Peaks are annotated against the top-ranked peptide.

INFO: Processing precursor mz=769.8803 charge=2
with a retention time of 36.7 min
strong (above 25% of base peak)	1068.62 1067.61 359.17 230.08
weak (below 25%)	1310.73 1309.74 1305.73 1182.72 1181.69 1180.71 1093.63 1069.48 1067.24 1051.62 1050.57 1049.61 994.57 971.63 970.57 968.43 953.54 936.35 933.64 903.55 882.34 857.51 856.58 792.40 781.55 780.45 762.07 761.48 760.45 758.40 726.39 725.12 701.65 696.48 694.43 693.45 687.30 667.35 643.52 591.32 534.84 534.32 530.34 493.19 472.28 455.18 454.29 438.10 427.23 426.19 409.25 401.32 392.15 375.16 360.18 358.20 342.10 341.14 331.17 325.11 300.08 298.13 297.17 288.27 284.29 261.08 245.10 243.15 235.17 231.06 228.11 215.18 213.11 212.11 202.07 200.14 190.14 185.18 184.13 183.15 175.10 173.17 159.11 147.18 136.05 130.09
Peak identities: 136.05 imm. Y | 175.10 y1 | 212.11 b2-H2O | 230.08 b2 | 288.27 y2 | 331.17 a3 | 341.14 b3-H2O | 342.10 b3-NH3 | 359.17 b3 | 360.18 b3 isotope | 401.32 y3 | 455.18 b4-NH3 | 472.28 b4 | 534.32 y8++ | 693.45 y5 | 694.43 y5 isotope | 856.58 y6 | 857.51 y6 isotope | 970.57 y7 | 971.63 y7 isotope | 1067.61 y8 | 1068.62 y8 isotope | 1180.71 y9 | 1181.69 y9 isotope | 1309.74 y10 | 1310.73 y10 isotope
Possible peptides:
#1 NDELPNYYEILR: secure
Theoretical neutral mass: 1537.7413 Da | Mass error: +3.1 ppm | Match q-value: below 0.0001 | Source protein: Heat shock protein DnaJ domain protein (Nmar_0737, A9A4E4) | Taxon: Nitrosopumilus maritimus

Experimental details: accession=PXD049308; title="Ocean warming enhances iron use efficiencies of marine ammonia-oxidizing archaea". The sample material stems from Nitrosopumilus maritimus SCM1. Sample details: strain: SCM1; material: whole cells; medium: trace metal clean medium with 1 mM ammonia. Cleaved with trypsin. The instrument was Orbitrap Fusion. Low-resolution MS/MS; allow 0.5 m/z on fragment masses.